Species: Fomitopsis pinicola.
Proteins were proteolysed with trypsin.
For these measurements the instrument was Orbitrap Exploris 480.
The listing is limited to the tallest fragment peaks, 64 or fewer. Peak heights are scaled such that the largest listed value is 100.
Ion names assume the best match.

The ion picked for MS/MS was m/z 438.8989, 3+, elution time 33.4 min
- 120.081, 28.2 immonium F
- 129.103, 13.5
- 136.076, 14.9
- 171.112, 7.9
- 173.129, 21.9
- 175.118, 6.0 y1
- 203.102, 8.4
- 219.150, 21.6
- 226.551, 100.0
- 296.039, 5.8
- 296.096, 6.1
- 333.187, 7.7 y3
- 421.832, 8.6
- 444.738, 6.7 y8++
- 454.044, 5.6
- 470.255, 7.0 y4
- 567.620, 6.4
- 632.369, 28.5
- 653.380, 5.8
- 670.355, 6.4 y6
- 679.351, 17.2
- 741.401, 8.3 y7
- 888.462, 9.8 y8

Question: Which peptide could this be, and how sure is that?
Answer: VPTEFASLHASR
Confidence in the match: secure, 99%
Alternatives: none close

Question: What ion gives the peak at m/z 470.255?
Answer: Identity of m/z 470.255: y4 - the last 4 residues (HASR), charge 1+.

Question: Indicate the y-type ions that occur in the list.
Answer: y1, y3, y4, y6, y7 and y8.